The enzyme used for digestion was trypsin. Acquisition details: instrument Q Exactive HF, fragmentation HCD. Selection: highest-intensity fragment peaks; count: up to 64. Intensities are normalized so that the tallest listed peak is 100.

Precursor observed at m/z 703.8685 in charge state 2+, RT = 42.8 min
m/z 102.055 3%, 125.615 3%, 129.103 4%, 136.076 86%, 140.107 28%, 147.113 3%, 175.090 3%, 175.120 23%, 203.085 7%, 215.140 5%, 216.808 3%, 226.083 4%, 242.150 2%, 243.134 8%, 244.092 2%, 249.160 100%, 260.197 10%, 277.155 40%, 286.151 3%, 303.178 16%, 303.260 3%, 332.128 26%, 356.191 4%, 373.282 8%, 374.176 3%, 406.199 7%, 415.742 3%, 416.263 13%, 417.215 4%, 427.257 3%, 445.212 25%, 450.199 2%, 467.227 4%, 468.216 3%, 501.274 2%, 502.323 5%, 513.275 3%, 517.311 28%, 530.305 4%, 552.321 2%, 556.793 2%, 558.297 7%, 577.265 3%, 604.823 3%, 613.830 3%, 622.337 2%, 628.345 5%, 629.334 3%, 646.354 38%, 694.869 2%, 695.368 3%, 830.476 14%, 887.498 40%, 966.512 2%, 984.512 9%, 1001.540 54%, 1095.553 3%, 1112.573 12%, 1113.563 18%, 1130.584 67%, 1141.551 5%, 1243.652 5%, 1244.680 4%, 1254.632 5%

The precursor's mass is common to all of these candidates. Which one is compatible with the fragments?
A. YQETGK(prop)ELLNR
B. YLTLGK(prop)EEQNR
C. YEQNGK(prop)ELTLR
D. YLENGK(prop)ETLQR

D, that is, YLENGK(prop)ETLQR. Compare the matched b and y ions: 4 for A, 6 for B, 3 for C and 15 for D.

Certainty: fairly high
Marked peaks: immonium E at 102.06, immonium Y at 136.08, y1 at 175.12, int. TL at 215.14, int. EN-H2O at 226.08, int. GK(prop) at 242.15, int. LE at 243.13, int. EN at 244.09, a2 at 249.16, b2 at 277.16, y2-NH3 at 286.15, y2 at 303.18, int. NGK(prop) at 356.19, b3 at 406.20, y6^2+ at 415.74, y3 at 416.26, y8^2+ at 501.27, y4 at 517.31, y9-H2O^2+ at 556.79, b5 at 577.27, y10-NH3^2+ at 613.83, y10^2+ at 622.34, y5-H2O at 628.35, y5 at 646.35, precursor-H2O^2+ at 694.87, precursor-H2O^2+ 13C at 695.37, y6 at 830.48, y7 at 887.50, y8-NH3 at 984.51, y8 at 1001.54, y9-H2O at 1112.57, y9-NH3 at 1113.56, y9 at 1130.58